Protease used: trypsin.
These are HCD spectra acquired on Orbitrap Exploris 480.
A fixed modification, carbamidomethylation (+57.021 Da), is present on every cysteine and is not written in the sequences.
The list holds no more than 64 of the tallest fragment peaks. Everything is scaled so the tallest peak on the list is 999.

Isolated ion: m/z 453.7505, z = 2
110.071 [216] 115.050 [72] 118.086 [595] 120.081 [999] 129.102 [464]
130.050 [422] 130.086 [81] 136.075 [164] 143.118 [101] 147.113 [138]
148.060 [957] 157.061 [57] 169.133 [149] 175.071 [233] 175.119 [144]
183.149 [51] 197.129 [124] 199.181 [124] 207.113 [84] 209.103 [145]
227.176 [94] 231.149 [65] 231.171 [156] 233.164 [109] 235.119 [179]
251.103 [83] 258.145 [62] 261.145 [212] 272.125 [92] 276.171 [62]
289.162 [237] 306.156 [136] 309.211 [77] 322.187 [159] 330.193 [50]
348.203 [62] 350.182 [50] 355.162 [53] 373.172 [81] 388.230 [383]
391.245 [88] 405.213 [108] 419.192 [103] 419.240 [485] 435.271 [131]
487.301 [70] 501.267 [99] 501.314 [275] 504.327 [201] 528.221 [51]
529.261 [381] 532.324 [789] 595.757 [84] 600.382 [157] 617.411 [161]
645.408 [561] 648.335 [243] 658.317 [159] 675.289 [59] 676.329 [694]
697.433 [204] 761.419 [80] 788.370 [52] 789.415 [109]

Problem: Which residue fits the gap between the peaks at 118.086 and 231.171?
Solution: gap=113.085; residue=leucine or isoleucine (L/I); residue mass=113.084

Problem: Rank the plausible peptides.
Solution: KEDGVFIV (prob. 0.98)

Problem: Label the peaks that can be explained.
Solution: 118.086 y1 | 120.081 F immonium | 231.171 y2 | 258.145 b2 | 272.125 internal-DGV | 355.162 b3-18 | 373.172 b3 | 419.192 internal-DGVF | 501.267 a5 | 529.261 b5 | 648.335 a6 | 658.317 b6-18 | 676.329 b6 | 761.419 a7 | 789.415 b7